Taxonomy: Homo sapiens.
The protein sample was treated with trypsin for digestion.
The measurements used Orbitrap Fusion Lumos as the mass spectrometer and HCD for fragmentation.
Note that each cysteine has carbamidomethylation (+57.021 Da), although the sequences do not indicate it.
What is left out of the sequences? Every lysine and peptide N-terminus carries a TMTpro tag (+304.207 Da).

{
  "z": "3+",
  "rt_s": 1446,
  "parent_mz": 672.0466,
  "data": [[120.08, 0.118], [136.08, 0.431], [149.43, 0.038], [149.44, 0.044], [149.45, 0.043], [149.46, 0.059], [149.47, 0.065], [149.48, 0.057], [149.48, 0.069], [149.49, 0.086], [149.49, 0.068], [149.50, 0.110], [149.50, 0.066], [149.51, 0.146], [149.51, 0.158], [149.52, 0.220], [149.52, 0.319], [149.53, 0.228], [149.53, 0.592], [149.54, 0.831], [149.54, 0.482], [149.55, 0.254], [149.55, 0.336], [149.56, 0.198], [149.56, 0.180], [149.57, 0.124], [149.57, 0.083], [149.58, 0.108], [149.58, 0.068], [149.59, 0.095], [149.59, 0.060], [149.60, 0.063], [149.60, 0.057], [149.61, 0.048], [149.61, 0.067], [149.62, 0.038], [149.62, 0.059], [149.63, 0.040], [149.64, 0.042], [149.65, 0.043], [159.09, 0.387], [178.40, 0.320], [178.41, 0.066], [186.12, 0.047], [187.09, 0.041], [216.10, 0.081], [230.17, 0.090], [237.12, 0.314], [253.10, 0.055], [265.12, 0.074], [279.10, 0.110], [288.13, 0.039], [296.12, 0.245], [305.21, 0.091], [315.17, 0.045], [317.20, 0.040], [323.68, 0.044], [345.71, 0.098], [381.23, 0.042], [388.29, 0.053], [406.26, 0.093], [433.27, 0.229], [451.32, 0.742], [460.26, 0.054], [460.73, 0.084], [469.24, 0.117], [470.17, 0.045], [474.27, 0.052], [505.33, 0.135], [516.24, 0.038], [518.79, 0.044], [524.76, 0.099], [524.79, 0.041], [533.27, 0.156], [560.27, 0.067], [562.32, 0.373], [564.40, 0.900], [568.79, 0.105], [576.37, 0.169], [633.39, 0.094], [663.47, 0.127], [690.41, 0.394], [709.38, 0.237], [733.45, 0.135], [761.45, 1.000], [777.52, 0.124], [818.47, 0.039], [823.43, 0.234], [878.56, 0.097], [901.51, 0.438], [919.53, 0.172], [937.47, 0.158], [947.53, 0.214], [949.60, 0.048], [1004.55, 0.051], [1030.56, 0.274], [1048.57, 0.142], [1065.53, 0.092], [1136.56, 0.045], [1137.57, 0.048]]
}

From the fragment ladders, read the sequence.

Precursor record: m/z 672.0466 | charge 3+ | neutral mass 2013.118 Da.

y series, reading in from the C-terminus, initial value water plus a proton (19.018):
y1 451.32: +432.30 = K(+304.21)
y2 564.40: +113.08 = L/I
y3 663.47: +99.07 = V
y4 777.52: +114.05 = N
y5 878.56: +101.04 = T
y6 949.60: +71.04 = A
MH+ exceeds the last y ion by 1064.53, corresponding to residues not identified by this step

We read the b series from the N-terminus, starting from a proton (1.007):
b1 433.27: +432.26 = Q with the terminal +304.21
b2 562.32: +129.05 = E
b3 709.38: +147.06 = F
b4 823.43: +114.05 = N
b5 937.47: +114.04 = N
b6 1065.53: +128.06 = Q
b7 1136.56: +71.03 = A

matched_peptide = QEFNNQATNVIK; calculated_mass = 2013.114 Da. Telling L from I takes more than these masses.

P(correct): 0.99
What each peak is: y1 451.32, y2 564.40, y3 663.47, y4 777.52, y5 878.56, y6 949.60, b1 433.27, b2 562.32, b3 709.38, b4 823.43, b5 937.47, b6 1065.53, b7 1136.56, internal TNV 315.17, immonium F 120.08, cleaved tag 305.21, b7 M+1 1137.57